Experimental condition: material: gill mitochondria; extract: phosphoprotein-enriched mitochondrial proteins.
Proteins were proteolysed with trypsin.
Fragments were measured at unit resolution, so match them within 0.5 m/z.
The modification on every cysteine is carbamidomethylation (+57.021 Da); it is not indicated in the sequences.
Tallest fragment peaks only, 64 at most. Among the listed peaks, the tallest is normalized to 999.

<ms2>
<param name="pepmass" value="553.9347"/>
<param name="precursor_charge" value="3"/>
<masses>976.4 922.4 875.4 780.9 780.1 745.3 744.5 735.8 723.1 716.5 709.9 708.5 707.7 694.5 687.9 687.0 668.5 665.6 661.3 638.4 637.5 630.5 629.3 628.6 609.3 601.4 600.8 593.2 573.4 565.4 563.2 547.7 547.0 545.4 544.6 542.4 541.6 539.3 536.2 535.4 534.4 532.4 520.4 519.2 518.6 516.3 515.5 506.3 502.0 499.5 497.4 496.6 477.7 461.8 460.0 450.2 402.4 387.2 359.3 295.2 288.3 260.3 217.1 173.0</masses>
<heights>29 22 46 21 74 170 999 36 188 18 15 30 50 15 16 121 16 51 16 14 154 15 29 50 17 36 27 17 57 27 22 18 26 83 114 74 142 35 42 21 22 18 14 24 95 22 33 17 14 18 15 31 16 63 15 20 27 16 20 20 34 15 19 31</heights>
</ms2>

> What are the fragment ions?
402.4 [y6^2], 573.4 [y9^2], 637.5 [y10^2], 687.0 [y11^2], 744.5 [y12^2], 780.1 [y13^2], 288.3 [b3], 515.5 [b5], 665.6 [b12^2]

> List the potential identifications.
* TADVQNIDLDEDRR - almost certain, 99%